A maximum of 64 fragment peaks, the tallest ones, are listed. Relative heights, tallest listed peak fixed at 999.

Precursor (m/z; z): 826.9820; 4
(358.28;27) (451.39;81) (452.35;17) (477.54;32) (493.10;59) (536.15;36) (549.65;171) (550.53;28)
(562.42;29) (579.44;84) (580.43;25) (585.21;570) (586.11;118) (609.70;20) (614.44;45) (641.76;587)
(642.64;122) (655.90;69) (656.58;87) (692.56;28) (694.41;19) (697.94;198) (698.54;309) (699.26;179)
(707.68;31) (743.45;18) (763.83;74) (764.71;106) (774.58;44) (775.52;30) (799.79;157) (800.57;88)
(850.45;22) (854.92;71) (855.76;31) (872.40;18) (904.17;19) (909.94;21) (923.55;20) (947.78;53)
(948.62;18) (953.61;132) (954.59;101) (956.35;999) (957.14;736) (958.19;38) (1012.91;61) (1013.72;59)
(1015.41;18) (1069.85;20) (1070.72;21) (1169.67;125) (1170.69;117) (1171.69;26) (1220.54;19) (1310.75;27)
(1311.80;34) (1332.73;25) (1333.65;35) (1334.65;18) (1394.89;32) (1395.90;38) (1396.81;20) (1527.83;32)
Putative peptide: (+304.21)-ELVQPLLALLPDTPGPEPELWLQK(+304.21)
Confidence: 90%
Chemical formula: C143[13C]14H252N30[15N]4O42
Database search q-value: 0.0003
From protein: Unhealthy ribosome biogenesis protein 2 homolog (URB2, Q14146)
Protein positions: 578-601
Organism: Homo sapiens
Observed mass: 3303.899 Da
Identified fragments: 451.39 -> y1, 452.35 -> y1 iso1, 549.65 -> b7(2+), 562.42 -> y2-NH3, 579.44 -> y2, 580.43 -> y2 iso1, 585.21 -> b8(2+), 641.76 -> b9(2+), 692.56 -> y3, 697.94 -> b10(2+), 774.58 -> b4, 799.79 -> y11(2+), 956.35 -> y14(2+), 1394.89 -> b10

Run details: Material from Homo sapiens was analysed. Conditions of this sample: strain: HEK293T; material: cultured cells; extract: AHA-labelled newly synthesized proteins, streptavidin enrichment. The proteins underwent trypsin digestion. The measurements used Orbitrap Fusion Lumos as the mass spectrometer and CID for fragmentation. MS2 resolution: low (0.5 m/z tolerance).